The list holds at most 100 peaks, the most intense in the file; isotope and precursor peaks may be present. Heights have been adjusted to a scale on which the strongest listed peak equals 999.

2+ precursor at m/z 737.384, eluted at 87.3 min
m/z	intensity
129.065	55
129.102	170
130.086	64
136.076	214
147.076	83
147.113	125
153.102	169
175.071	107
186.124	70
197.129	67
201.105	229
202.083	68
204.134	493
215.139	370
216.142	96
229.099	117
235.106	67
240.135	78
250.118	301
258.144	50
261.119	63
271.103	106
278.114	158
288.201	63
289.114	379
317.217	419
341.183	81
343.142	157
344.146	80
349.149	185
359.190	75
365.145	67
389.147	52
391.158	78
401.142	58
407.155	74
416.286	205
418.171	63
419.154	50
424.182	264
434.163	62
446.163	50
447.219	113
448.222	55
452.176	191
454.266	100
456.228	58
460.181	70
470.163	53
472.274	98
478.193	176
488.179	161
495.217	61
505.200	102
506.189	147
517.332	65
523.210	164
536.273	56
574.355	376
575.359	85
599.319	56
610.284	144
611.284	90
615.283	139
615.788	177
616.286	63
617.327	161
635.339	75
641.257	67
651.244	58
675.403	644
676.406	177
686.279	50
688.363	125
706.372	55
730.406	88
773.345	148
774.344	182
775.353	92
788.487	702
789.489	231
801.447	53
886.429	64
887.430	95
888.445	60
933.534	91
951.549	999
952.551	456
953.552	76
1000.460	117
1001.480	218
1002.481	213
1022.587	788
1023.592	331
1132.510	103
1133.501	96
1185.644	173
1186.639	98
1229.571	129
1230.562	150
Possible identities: {"SSNYAYLTGTVIGK": "very strong"}
Modified residues: none
Elemental formula: C66H104N16O22
Calculated monoisotopic mass: 1472.7511 Da
Intensity explained: 66%
Bond coverage: 12 of 13
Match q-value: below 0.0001
Protein: beta-N-acetylhexosaminidase (BATR1942_19470, A0ABM5M3L6)
Position in protein: 149-162
Residues whose order the peaks leave open: none
Identified fragments:
ion	m/z
y1-18	129.102
y1-17	130.086
imm. Y	136.076
a2	147.076
y1	147.113
b2	175.071
y2-18	186.124
internal LT-18	197.129
internal SN	202.083
y2	204.134
internal LT	215.139
internal LT iso1	216.142
internal YA	235.106
internal GTV-18	240.135
internal NY-28	250.118
internal GTV	258.144
a3	261.119
b3-18	271.103
internal NY	278.114
b3	289.114
y3	317.217
internal NYA	349.149
internal TGTV	359.190
internal SNY	365.145
y4	416.286
a4	424.182
b4-18	434.163
b4	452.176
a5	495.217
b5-18	505.200
b5-17	506.189
y5	517.332
b5	523.210
y6	574.355
y6 iso1	575.359
y7	675.403
y7 iso1	676.406
b6	686.279
y8	788.487
y8 iso1	789.489
y9-18	933.534
y9	951.549
y9 iso1	952.551
y9 iso2	953.552
y10	1022.587
y10 iso1	1023.592
y11	1185.644
y11 iso1	1186.639
Probably mixed in: EIPMNLYYGNEK [z=2] - y4 447.219, y5 610.284, y6 773.345, y7 886.429

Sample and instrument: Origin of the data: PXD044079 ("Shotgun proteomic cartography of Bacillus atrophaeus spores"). Organism: Bacillus atrophaeus ATCC 9372. Sample conditions: strain: ATCC 9372; material: spores; extract: SDS-PAGE single band, trypsin digest. The proteins underwent trypsin digestion. Spectra were acquired on Q Exactive HF.